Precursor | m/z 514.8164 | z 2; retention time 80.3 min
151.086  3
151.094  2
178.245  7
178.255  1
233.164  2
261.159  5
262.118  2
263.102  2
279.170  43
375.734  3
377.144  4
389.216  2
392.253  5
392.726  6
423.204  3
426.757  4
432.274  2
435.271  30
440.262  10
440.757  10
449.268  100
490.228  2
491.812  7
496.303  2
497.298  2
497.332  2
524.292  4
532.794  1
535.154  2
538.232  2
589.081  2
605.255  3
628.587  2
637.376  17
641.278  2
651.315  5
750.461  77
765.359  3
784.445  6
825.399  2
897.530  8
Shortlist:
- GPRNVLLFL	85%
- NVGRPLLLF	10%
Another sequence also explains some of the peaks.
Mods: none
Intensity explained: 71%
Backbone bonds with an ion: 4 of 8
Peak assignments, assuming the first: 279.170 = y2, 392.253 = y3, 524.292 = b5, 637.376 = b6, 750.461 = b7, 375.734 = b7++, 897.530 = b8, 449.268 = b8++, 261.159 = y2-H2O, 440.262 = b8-H2O++, 440.757 = b8-NH3++

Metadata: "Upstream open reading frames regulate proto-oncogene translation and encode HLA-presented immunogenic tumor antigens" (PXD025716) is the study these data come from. Material from Homo sapiens was analysed. Conditions of this sample: material: CD34-enriched hematopoietic progenitor cells from mobilized blood; clinical group: benign (no hematological malignancy); extract: HLA class I peptides (W6/32 immunoaffinity); method: nano-LC-MS/MS, Orbitrap Fusion Lumos, CID, positive. Data were acquired on peptides that had not been treated with a protease. For these spectra the fragmentation method was CID.